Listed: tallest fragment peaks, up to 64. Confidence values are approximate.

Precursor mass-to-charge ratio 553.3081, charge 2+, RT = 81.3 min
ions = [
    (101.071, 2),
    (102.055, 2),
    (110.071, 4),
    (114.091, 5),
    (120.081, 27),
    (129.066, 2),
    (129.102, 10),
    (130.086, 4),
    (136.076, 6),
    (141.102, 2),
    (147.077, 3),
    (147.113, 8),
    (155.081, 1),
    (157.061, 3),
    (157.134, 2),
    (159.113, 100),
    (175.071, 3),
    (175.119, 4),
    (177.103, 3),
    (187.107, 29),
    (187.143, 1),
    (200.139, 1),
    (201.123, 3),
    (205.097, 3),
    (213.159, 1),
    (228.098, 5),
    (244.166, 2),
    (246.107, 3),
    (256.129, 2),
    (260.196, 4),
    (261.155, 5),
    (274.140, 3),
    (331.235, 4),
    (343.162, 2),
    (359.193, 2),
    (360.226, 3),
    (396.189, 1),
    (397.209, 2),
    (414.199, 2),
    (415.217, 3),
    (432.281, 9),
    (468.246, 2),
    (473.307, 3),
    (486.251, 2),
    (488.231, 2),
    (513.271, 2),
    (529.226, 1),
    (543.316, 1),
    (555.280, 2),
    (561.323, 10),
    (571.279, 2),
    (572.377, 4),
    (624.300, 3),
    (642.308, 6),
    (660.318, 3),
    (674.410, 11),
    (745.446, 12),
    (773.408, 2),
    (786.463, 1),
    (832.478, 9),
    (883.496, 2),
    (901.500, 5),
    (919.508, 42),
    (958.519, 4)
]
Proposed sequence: SVSSAIETAIK
Estimated probability: 99%
Modifications: none
Elemental formula: C47H84N12O18
Monoisotopic mass: 1104.6027 Da
Precursor mass error: -0.9 ppm
Bond coverage: 9 of 10
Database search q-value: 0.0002
Protein match: Mucin-13 (Muc13, P19467)
Protein positions: 365-375
Ions assigned: 159.113 a2 | 919.508 y9 | 187.107 b2 | 745.446 y7 | 674.410 y6 | 561.323 y5 | 129.102 y1-H2O | 832.478 y8 | 432.281 y4 | 147.113 y1 | 901.500 y9-H2O | 228.098 int. SSA-H2O | 130.086 y1-NH3 | 331.235 y3 | 260.196 y2 | 274.140 b3 | 175.071 int. SS | 246.107 int. SSA | 415.217 int. AIET | 147.077 int. SS-CO | 157.061 int. SS-H2O | 359.193 int. SSAI | 256.129 b3-H2O | 102.055 imm E | 343.162 b4-H2O | 414.199 b5-H2O | 543.316 y5-H2O

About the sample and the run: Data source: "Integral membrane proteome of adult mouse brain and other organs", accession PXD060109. The material is from Mus musculus. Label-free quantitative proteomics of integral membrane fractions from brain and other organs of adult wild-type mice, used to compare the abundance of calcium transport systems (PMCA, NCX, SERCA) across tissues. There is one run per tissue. Sample details: genotype: wild type; material: intestine; extract: integral membrane fraction (carbonate-extracted); time: adult. Cleaved with trypsin.